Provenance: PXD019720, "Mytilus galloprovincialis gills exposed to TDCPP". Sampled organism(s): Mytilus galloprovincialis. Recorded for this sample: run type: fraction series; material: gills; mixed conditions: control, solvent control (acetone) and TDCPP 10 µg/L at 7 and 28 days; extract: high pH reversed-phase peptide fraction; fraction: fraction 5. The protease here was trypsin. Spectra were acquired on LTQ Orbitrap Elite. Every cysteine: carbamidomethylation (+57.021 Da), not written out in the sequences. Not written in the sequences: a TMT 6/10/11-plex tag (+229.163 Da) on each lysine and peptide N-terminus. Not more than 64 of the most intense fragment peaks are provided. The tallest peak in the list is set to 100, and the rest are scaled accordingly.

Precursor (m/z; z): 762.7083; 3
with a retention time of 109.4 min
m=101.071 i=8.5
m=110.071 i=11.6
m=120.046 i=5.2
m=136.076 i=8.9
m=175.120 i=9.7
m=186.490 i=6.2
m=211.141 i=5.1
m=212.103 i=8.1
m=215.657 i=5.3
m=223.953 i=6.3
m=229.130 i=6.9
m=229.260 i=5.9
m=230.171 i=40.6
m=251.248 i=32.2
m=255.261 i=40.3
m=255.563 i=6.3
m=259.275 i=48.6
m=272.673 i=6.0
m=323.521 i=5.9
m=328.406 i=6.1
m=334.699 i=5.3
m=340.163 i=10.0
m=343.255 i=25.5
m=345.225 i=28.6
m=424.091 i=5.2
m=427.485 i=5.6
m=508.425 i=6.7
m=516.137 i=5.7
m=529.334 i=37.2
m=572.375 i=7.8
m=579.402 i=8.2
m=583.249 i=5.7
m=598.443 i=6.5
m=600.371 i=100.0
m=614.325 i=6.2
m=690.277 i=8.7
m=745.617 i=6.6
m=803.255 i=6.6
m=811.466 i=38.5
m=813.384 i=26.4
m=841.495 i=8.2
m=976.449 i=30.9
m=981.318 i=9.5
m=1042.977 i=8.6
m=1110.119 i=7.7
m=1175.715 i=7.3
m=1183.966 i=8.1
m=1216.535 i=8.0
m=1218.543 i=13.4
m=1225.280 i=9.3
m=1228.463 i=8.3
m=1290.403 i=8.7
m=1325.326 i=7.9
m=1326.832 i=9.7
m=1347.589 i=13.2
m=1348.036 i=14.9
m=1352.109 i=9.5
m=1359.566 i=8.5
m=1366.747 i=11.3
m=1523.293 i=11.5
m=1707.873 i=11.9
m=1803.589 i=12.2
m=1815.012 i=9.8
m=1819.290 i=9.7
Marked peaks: 175.12: y1, 345.23: y3, 813.38: y7, 976.45: y8, 1218.54: y10, 1347.59: y11, 343.26: b1, 529.33: b2, 600.37: b3, 811.47: b5, 572.38: a3, 340.16: internal PNQ, 583.25: internal PNQEN, 101.07: imm(Q), 110.07: imm(H), 136.08: imm(Y), 230.17: intact tag
Putative peptide: LWAPNQENQYSEHDGLR (0.99)
Elemental formula: C97[13C]4H149N28[15N]O32
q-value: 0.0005
Protein: Hemicentin (MGAL_10B014666, A0A8B6H3R2)
Organism: Mytilus galloprovincialis